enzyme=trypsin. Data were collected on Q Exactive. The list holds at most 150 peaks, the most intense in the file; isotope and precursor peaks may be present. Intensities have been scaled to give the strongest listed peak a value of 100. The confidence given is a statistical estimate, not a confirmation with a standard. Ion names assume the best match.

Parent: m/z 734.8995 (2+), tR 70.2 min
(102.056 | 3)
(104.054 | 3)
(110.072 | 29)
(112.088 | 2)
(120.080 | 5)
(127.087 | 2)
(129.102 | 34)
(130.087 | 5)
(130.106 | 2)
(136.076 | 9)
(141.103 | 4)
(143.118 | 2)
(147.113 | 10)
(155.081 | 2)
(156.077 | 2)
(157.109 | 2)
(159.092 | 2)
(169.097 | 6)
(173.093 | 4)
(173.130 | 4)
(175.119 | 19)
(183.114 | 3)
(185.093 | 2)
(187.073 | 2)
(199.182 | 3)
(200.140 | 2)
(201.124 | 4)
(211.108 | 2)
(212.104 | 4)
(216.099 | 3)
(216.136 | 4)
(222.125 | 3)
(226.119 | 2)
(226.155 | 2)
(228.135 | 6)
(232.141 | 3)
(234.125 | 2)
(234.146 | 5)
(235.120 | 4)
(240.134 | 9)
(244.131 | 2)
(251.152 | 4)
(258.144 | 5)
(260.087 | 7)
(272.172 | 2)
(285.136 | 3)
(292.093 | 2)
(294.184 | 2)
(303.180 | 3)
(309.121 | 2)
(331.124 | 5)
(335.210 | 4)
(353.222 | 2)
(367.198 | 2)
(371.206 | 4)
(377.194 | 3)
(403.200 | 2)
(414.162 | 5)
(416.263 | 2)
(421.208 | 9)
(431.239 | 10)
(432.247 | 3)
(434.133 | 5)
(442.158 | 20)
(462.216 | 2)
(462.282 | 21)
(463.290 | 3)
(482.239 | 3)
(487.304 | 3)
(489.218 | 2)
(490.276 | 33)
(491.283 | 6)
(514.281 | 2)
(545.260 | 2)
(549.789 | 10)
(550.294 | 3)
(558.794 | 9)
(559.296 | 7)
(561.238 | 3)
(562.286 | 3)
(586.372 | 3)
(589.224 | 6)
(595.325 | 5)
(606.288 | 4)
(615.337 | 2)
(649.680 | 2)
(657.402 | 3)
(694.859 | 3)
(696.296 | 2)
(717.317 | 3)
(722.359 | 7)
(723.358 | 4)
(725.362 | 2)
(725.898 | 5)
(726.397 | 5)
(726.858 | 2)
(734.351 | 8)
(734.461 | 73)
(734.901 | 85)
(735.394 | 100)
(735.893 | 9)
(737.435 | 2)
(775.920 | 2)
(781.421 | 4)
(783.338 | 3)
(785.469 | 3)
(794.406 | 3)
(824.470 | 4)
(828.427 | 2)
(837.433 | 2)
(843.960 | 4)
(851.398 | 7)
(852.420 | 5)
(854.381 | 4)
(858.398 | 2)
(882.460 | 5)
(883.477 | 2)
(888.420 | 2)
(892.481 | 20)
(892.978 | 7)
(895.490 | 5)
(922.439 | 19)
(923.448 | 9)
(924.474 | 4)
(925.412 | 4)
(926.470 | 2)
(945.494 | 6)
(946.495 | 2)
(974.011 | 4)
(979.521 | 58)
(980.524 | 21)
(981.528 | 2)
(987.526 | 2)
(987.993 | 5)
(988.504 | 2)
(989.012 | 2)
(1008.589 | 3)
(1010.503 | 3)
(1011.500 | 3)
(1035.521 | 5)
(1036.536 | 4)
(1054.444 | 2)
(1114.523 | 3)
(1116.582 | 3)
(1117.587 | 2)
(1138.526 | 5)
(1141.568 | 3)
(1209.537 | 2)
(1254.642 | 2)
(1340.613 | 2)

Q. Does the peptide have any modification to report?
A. The answer is yes: cyclisation to pyroglutamate on the N-terminus.

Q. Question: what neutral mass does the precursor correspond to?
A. That works out to 1467.784 Da: (m/z − 1.00728) × 2.

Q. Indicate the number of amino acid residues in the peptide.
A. 13 residues.

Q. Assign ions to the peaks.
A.
m/z 175.119: y1 +R
m/z 482.239: y4 +SGY
m/z 595.325: y5 +I
m/z 781.421: y7 +SV
m/z 882.460: y8 +T
m/z 979.521: y9 +P
m/z 1116.582: y10 +H
m/z 558.794: y10²⁺
m/z 615.337: y11²⁺ +I
m/z 240.134: b2 +(pyro)-QK
m/z 353.222: b3 +I
m/z 490.276: b4 +H
m/z 157.109: y1-H2O
m/z 377.194: y3-H2O
m/z 549.789: y10-H2O²⁺
m/z 222.125: b2-H2O
m/z 335.210: b3-H2O
m/z 462.282: a4
m/z 725.898: precursor-H2O²⁺
m/z 734.901: precursor²⁺
m/z 258.144: internal-ISG
m/z 421.208: internal-ISGY
m/z 110.072: immonium H
m/z 112.088: immonium R-NH3
m/z 136.076: immonium Y
m/z 463.290: a4 13C
m/z 491.283: b4 13C
m/z 550.294: y10-H2O²⁺ 13C
m/z 559.296: y10²⁺ 13C
m/z 726.397: precursor-H2O²⁺ 13C
m/z 980.524: y9 13C
m/z 981.528: y9 13C2
m/z 1117.587: y10 13C

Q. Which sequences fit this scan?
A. (pyro)-QKIHPTSVISGYR, 99%
Likely interfering peptide: SKLSQNNFALGYK, charge 2, m/z 735.39; its peaks: y1 147.113, b2 216.136, y3 367.198, y8 926.470, y10 1141.568, y11 1254.642